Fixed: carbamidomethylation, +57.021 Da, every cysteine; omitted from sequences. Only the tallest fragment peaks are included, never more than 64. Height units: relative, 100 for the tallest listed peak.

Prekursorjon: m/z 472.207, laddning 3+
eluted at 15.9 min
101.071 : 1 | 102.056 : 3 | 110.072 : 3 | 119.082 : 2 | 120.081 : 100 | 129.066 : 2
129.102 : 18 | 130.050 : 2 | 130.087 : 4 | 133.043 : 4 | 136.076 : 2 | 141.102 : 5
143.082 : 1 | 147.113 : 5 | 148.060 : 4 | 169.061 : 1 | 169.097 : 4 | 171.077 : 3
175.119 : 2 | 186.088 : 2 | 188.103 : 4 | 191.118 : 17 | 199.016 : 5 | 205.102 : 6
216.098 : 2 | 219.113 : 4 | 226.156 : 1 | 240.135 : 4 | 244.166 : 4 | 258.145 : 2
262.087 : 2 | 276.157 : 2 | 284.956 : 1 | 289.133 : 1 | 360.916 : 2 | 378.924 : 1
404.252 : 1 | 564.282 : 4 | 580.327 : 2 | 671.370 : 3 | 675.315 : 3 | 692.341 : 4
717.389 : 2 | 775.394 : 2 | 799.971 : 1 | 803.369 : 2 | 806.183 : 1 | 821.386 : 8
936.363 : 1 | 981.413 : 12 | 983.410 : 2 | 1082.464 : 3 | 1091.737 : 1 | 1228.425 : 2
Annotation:
y1 +K	147.113
y2 +E	276.157
y3 +K	404.252
y4 +C	564.282
y5 +Q	692.341
y6 +E	821.386
y7 +C	981.413
y8 +T	1082.464
b2 +FA	219.113
y1-H2O	129.102
y1-NH3	130.087
y2-H2O	258.145
y5-NH3	675.315
y6-H2O	803.369
a2	191.118
internal-AN	186.088
internal-NT-CO	188.103
internal-NT	216.098
internal-TC	262.087
internal-CK	289.133
Imm-Q	101.071
Imm-E	102.056
Imm-F	120.081
Imm-C(cam)	133.043
Plausible peptides:
1) FANTCEQCKEK [99%]
PTMs: only the fixed ones
Monoisotopic mass: 1413.6017 Da
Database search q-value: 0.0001
Order taken from the database: F1-A2

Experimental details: The sample was prepared from Schistosoma mansoni. Sample conditions: material: esophageal fragment; time: adult, 45 days after mouse infection. Digestion enzyme: trypsin.